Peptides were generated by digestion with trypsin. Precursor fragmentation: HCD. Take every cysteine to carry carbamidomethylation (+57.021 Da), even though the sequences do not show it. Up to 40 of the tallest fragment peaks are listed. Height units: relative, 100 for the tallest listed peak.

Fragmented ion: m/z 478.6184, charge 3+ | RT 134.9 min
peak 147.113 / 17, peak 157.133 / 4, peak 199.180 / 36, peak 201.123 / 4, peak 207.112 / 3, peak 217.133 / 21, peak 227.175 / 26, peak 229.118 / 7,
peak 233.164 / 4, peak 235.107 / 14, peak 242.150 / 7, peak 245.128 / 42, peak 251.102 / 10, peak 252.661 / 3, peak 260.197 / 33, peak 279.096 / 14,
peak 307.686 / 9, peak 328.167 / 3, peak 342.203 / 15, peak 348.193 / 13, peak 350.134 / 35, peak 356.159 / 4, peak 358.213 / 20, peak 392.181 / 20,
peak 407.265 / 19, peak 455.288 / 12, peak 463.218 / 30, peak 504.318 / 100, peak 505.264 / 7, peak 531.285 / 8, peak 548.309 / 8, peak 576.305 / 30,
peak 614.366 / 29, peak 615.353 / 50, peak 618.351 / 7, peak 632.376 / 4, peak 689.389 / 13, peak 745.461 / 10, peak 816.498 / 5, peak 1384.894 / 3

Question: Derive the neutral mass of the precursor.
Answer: Neutral mass: 1432.833 Da; formula: (m/z − 1.00728) × 3.

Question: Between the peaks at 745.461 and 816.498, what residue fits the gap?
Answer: Observed difference: 71.037. Matching residue: alanine (A). Residue mass: 71.037.

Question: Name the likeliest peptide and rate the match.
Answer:
1. LLLDYAIQPFLK | very high

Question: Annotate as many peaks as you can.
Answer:
  504.318 y(4)
  615.353 y(5)-NH3
  245.128 internal-PF
  199.180 a(2)
  350.134 internal-DYA
  260.197 y(2)
  463.218 internal-LDYA
  227.175 b(2)
  217.133 internal-PF-CO
  358.213 internal-PFL
  392.181 internal-LDY
  407.265 y(3)
  147.113 y(1)
  342.203 internal-LLD
  279.096 internal-DY
  235.107 internal-YA
  689.389 b(6)
  348.193 internal-YAI
  455.288 b(4)
  251.102 internal-DY-CO
  745.461 y(6)
  618.351 b(5)
  229.118 internal-LD
  242.150 internal-IQ
  505.264 internal-LLDY
  816.498 y(7)
  632.376 y(5)
  201.123 internal-LD-CO
  252.661 y(4) 2+
  207.112 internal-YA-CO

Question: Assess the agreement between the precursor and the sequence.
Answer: Since the calculated m/z is 478.6183, the error works out to +0.3 ppm.

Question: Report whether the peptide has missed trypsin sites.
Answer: Missed sites: 0.

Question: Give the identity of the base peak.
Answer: m/z 504.318 corresponds to y(4), i.e. the last 4 residues (PFLK), charge 1+.